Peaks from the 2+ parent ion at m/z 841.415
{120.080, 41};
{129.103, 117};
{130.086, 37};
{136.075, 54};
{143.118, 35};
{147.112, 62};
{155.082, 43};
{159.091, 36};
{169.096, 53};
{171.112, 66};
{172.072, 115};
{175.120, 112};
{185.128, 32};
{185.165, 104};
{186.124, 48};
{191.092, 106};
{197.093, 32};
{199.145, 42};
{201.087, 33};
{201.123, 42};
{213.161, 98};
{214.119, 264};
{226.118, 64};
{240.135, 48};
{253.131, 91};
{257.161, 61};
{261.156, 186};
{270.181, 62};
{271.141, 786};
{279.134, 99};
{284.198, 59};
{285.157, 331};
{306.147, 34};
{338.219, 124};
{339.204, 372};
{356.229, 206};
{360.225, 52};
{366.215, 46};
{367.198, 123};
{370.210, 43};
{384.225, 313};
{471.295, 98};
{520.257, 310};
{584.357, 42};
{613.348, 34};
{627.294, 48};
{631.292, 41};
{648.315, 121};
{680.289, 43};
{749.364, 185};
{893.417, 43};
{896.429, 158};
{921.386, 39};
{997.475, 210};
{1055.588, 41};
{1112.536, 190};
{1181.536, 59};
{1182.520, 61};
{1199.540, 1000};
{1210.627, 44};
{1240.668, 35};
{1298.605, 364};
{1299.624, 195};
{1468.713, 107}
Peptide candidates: {"VNGLVSDTFTQC(cam)VNK": "very high, 99%"}
PTMs: carbamidomethylation on C12; Theoretical neutral mass: 1680.8141 Da; Matched intensity: 72%; Bond coverage: 12 of 14; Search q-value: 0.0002; From protein: Disulfide bond formation protein D (bdbD3, A0ABY3Z8V2); Residues: 201-215; Protein's organism: Streptomyces rimosus; Precursor neutral mass: 1680.815 Da; Order taken from the database: V1-N2, S6-D7
Peaks accounted for: {"y1": 147.112, "y2": 261.156, "y3": 360.225, "y4": 520.257, "y5": 648.315, "y6": 749.364, "y7": 896.429, "y8": 997.475, "y10": 1199.540, "y11": 1298.605, "y13": 1468.713, "b2": 214.119, "b3": 271.141, "b4": 384.225, "y1-H2O": 129.103, "y1-NH3": 130.086, "y5-NH3": 631.292, "y10-H2O": 1181.536, "y10-NH3": 1182.520, "b2-NH3": 197.093, "b3-H2O": 253.131, "b4-H2O": 366.215, "b4-NH3": 367.198, "a2": 186.124, "a4": 356.229, "internal-GL-CO": 143.118, "internal-GL": 171.112, "internal-NG": 172.072, "internal-LV-CO": 185.165, "internal-LV": 213.161, "internal-GLV": 270.181, "internal-NGL": 285.157, "imm F": 120.080}

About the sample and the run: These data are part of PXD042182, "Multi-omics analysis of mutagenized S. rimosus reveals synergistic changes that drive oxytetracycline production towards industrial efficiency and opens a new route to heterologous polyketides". Sample origin: Streptomyces rimosus subsp. rimosus. Proteins were subjected to digestion with trypsin. Note that the instrument was Q Exactive HF. Processing: isotope clusters collapsed and converted to charge 1; other peaks left as measured.